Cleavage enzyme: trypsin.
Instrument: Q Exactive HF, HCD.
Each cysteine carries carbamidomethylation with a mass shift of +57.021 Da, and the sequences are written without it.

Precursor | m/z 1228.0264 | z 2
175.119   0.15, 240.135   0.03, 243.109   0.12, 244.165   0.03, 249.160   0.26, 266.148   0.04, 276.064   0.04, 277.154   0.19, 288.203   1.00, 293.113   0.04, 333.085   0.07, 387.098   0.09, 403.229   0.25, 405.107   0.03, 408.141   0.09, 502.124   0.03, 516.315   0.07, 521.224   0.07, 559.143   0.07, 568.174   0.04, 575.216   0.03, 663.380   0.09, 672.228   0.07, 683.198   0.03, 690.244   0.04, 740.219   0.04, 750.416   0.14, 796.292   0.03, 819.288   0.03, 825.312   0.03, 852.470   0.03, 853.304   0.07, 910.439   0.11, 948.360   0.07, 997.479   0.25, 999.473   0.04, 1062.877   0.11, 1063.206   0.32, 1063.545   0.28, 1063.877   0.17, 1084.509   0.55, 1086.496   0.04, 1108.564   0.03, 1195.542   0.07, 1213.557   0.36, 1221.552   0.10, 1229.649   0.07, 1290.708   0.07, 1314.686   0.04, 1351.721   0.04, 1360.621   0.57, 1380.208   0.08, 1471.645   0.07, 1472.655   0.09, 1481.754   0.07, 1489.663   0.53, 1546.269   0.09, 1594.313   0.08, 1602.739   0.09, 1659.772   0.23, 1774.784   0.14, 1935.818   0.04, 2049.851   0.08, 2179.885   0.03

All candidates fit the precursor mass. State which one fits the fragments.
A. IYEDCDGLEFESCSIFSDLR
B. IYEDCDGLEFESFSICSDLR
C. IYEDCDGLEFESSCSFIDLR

C: IYEDCDGLEFESSCSFIDLR.

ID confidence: firm, 99%
Ion assignments:
175.119  y1+ +R
288.203  y2+ +L
403.229  y3+ +D
516.315  y4+ +I
663.380  y5+ +F
750.416  y6+ +S
910.439  y7+ +C
997.479  y8+ +S
1084.509  y9+ +S
1213.557  y10+ +E
1360.621  y11+ +F
1489.663  y12+ +E
1602.739  y13+ +L
1659.772  y14+ +G
1774.784  y15+ +D
2049.851  y17+ +DC
277.154  b2+ +IY
521.224  b4+ +ED
853.304  b7+ +CDG
1195.542  y10-H2O+
1471.645  y12-H2O+
249.160  a2+
825.312  a7+
276.064  internal-DC
293.113  internal-YE
333.085  internal-CDG
387.098  internal-EDC-H2O
405.107  internal-EDC
408.141  internal-YED
568.174  internal-YEDC
1472.655  y12-H2O+ isotope